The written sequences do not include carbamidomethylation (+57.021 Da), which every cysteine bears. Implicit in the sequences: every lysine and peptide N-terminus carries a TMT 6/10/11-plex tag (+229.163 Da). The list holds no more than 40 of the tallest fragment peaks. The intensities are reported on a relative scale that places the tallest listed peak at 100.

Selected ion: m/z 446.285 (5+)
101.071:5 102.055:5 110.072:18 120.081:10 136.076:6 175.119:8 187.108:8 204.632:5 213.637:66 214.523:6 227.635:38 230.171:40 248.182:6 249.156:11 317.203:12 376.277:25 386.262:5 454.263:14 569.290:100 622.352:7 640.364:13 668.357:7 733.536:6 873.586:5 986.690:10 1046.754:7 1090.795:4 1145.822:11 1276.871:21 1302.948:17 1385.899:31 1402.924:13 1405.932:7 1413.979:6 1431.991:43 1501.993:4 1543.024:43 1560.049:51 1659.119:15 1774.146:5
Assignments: Imm-Q 101.071, Imm-E 102.055, Imm-H 110.072, b2^2 227.635, cleaved tag 230.171, b1 317.203, y1 376.277, b2 454.263, b3 569.290, a4 640.364, b4 668.357, y2 733.536, y3 1090.795, y5 1302.948, y6-18 1413.979, y6 1431.991, y7-17 1543.024, y7 1560.049, y8 1659.119, y9 1774.146
Proposed peptide: SHDVQEVLKKK, 99%
PTMs: only the fixed ones | Chemical formula: C89[13C]16H179N21[15N]4O26 | Theoretical neutral mass: 2226.3871 Da | Share of listed intensity explained: 65% | Backbone bonds with an ion: 9 of 10 | Protein match: RNA-binding protein 27 (RBM27, Q9P2N5) | Location: 806-816 | Species: Homo sapiens | Neutral mass: 2226.389 Da | Order taken from the database: V7-L8

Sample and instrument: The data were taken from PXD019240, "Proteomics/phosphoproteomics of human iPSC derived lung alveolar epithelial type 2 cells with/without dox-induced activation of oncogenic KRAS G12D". The specimen is from Homo sapiens. Sample conditions: strain: iPSC line with NKX2-1 GFP and SFTPC tdTomato reporters; material: iPSC-derived alveolar epithelial type 2 cells; genotype: doxycycline-inducible KRAS G12D in AAVS1; extract: whole proteome; tmt mix: doxycycline vs vehicle. The proteins were cleaved with trypsin. The measurements were made on Q Exactive HF-X. Fragment m/z values are singly charged equivalents where a charge could be assigned, and as recorded otherwise.